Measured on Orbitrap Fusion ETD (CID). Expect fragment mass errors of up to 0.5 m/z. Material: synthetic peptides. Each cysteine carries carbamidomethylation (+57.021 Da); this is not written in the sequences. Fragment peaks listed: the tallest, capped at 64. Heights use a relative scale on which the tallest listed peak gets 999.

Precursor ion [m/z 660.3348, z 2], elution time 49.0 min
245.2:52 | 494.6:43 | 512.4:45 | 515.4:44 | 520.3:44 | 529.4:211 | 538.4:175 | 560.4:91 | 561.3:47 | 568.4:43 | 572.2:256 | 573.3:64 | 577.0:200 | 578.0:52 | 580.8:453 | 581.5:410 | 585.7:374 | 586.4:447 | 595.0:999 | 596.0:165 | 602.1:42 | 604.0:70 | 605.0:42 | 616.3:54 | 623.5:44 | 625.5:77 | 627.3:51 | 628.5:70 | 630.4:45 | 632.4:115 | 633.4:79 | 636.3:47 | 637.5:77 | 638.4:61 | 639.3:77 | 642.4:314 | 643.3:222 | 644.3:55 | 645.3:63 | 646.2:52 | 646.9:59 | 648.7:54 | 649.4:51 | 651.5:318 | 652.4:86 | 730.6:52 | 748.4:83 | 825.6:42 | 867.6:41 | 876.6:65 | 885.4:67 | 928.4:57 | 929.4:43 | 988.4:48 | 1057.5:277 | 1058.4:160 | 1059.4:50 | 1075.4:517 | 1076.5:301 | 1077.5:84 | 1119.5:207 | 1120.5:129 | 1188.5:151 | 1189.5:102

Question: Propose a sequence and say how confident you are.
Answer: SISFHPSGDFIL
Conf.: 0.99

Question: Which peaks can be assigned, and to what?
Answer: 245.2 = y2; 538.4 = b10++; 560.4 = y10++; 572.2 = b5; 573.3 = b5 iso1; 595.0 = b11++; 651.5 = p-H2O++; 748.4 = y7; 885.4 = y8; 928.4 = b9; 929.4 = b9 iso1; 1057.5 = b10-H2O; 1058.4 = b10-H2O iso1; 1075.4 = b10; 1076.5 = b10 iso1; 1119.5 = y10; 1120.5 = y10 iso1; 1188.5 = b11; 1189.5 = b11 iso1

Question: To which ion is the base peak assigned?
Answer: m/z 595.0 = b11++; the first 11 residues (SISFHPSGDFI), charge 2+.

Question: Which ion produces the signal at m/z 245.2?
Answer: The ion observed at m/z 245.2 is y2. It represents the last 2 residues (IL), charge 1+.

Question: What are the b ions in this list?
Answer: b5, b9, b10 and b11.